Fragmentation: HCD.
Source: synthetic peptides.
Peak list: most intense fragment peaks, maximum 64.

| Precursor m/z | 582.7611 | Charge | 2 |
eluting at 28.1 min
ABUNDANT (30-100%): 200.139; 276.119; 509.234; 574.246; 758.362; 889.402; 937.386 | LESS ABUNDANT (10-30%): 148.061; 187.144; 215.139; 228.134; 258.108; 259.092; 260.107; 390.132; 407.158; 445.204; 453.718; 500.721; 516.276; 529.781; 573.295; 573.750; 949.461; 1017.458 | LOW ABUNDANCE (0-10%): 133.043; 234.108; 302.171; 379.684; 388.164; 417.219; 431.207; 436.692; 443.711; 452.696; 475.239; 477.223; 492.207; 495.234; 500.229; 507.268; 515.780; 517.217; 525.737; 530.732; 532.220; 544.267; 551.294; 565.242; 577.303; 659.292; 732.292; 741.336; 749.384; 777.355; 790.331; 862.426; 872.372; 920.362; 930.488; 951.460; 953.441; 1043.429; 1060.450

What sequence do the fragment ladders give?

The 2+ precursor ion, m/z 582.7611, has neutral mass 1163.508 Da.

y series, reading in from the C-terminus, initial value water plus a proton (19.018):
y1 148.061: +129.043 = E
y2 276.119: +128.058 = Q
y3 407.158: +131.039 = M
y? 777.355: +370.197 = a gap, not read here
y? 937.386: +160.031 = C(+57.02)
From the last y ion to the whole peptide (MH+): 227.13 = a gap that could be A + R, or L/I + N, or Q + V

The b-ion series, read from the N-terminus, with a start of 1.007 (one proton):
b2 228.134: +227.127 = a gap that could be A + R, or L/I + N, or Q + V
b3 388.164: +160.030 = C(+57.02)
b4 544.267: +156.103 = R
b5 659.292: +115.025 = D
b6 758.362: +99.070 = V
b7 889.402: +131.040 = M
b8 1017.458: +128.056 = Q
From: last b ion; to: whole peptide (MH+ - H2O); difference: 129.05 = E

Partial sequence: <gap 227.127>C(+57.02)RDVMQE.

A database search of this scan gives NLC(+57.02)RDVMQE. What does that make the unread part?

The gap of 227.127 is NL, calculated 227.127.
Total: 1163.506 Da calculated, 1163.508 Da from the precursor.

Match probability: 0.99
Peak assignments:
mz,ion
148.061,y1
276.119,y2
407.158,y3
777.355,y6
937.386,y7
525.737,y8²⁺
228.134,b2
388.164,b3
544.267,b4
659.292,b5
758.362,b6
379.684,b6²⁺
889.402,b7
445.204,b7²⁺
1017.458,b8
509.234,b8²⁺
258.108,y2-H2O
259.092,y2-NH3
390.132,y3-NH3
920.362,y7-NH3
741.336,b6-NH3
872.372,b7-NH3
436.692,b7-NH3²⁺
500.229,b8-H2O²⁺
500.721,b8-NH3²⁺
200.139,a2
573.750,parent-H2O²⁺
574.246,parent-NH3²⁺
260.107,int MQ
133.043,immonium C(cam)